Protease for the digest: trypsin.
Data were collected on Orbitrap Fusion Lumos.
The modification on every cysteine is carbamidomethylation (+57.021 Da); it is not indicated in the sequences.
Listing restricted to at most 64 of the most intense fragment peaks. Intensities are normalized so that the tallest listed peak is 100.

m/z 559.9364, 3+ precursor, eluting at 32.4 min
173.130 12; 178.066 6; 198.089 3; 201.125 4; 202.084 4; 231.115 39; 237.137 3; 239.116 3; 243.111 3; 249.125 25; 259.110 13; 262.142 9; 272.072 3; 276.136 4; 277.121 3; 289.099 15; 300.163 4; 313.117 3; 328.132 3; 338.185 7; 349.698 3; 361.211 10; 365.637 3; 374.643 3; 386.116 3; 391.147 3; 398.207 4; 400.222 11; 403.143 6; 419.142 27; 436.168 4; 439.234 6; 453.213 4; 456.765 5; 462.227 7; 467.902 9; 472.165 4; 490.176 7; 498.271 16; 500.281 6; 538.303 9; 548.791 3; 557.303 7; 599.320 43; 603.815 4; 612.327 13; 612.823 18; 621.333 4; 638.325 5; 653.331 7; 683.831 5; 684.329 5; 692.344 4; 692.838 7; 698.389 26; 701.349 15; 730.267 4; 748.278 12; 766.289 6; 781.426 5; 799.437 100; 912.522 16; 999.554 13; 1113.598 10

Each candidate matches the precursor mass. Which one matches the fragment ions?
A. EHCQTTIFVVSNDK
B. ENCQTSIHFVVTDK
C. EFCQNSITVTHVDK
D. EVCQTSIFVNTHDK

C; EFCQNSITVTHVDK. In terms of matched b and y ions, the counts are 1 for A, 1 for B, 19 for C and 1 for D.

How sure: very high, 99%
Peak identities: 173.130 = int(SI-CO), 201.125 = int(SI), 202.084 = int(NS), 237.137 = int(HV), 239.116 = int(TH), 243.111 = int(QN), 249.125 = a(2), 259.110 = b(2)-H2O, 262.142 = y(2), 277.121 = b(2), 289.099 = int(CQ), 300.163 = y(5) 2+, 338.185 = int(VTH), 349.698 = y(6) 2+, 361.211 = y(3), 400.222 = y(7) 2+, 403.143 = int(CQN), 419.142 = b(3)-H2O, 436.168 = int(FCQ), 439.234 = int(TVTH), 453.213 = int(THVD), 456.765 = y(8) 2+, 467.902 = y(12) 3+, 490.176 = int(CQNS), 498.271 = y(4), 500.281 = y(9) 2+, 548.791 = y(10)-NH3 2+, 557.303 = y(10) 2+, 599.320 = y(5), 612.327 = y(11)-H2O 2+, 612.823 = y(11)-NH3 2+, 621.333 = y(11) 2+, 692.344 = y(12)-H2O 2+, 692.838 = y(12)-NH3 2+, 698.389 = y(6), 701.349 = y(12) 2+, 748.278 = b(6)-H2O, 766.289 = b(6), 781.426 = y(7)-H2O, 799.437 = y(7), 912.522 = y(8), 999.554 = y(9), 1113.598 = y(10)